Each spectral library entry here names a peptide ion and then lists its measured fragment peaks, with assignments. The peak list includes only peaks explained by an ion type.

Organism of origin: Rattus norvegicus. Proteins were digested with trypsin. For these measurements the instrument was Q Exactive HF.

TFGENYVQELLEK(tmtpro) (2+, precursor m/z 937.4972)
120.081	41	immonium F
136.076	8	immonium Y
221.128	16	a2
301.114	9	GEN internal
305.214	25	intact tag
435.183	7	b4
451.320	100	y1
532.203	9	b5-NH3
580.362	38	y2
693.447	43	y3
694.283	7	b6-H2O
712.294	7	b6
806.530	31	y4
935.572	27	y5
1046.605	14	y6-NH3
1063.632	34	y6
1162.700	20	y7
How sure: 99%